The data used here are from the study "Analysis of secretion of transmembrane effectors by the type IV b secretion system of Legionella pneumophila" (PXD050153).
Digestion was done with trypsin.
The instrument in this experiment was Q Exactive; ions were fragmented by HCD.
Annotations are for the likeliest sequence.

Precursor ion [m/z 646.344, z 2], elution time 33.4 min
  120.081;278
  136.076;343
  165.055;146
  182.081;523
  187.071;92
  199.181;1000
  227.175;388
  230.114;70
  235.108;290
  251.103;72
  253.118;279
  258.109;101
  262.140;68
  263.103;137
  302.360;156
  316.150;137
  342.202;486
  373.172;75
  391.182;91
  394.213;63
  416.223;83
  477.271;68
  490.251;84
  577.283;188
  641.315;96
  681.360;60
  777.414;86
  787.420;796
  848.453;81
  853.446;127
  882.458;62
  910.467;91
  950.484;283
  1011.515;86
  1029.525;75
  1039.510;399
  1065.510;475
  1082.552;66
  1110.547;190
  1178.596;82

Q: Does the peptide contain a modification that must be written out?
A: No modifications to list.

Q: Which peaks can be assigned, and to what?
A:
* 262.140 = y2 +DK
* 391.182 = y3 +E
* 490.251 = y4 +V
* 577.283 = y5 +S
* 787.420 = y7 +PL
* 394.213 = y7^2
* 950.484 = y8 +Y
* 1065.510 = y9 +D
* 1178.596 = y10 +L
* 227.175 = b2 +LL
* 342.202 = b3 +D
* 373.172 = y3-H2O
* 199.181 = a2
* 316.150 = int SVE
* 641.315 = int PLSVED
* 136.076 = imm. Y

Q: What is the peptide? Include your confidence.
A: LLDYPLSVEDK (99%)

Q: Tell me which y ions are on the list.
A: y2, y3, y4, y5, y7, y8, y9 and y10.

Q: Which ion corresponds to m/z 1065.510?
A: The identity of the m/z 1065.510 peak is y9: the last 9 residues (DYPLSVEDK), charge 1+.